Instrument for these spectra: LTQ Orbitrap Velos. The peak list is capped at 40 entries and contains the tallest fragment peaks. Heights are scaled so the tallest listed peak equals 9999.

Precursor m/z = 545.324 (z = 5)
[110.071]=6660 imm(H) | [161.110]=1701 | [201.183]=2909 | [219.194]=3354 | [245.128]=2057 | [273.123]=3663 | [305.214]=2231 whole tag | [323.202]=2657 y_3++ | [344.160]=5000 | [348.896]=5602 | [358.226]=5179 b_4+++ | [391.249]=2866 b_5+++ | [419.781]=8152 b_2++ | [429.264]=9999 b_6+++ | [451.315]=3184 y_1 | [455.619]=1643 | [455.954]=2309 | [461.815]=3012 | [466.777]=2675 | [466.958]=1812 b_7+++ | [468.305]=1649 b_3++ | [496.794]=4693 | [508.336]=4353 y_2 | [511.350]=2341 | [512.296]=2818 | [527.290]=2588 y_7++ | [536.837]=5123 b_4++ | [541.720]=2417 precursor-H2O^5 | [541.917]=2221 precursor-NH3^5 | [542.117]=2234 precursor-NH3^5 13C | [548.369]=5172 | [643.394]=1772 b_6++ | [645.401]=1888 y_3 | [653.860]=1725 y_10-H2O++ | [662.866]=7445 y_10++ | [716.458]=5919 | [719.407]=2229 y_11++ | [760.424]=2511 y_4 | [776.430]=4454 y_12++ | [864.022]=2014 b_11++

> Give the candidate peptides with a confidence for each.
(itraq8)-TK(itraq8)PHVNIGTIGHVDHGK(itraq8) (confidence 99%)

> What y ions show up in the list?
y1, y2, y3, y4, y7, y10, y11 and y12.

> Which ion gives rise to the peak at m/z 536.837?
m/z 536.837 is assigned as b_4++, that is, the first 4 residues (TKPH), charge 2+.

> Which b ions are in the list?
b2, b3, b4, b5, b6, b7 and b11.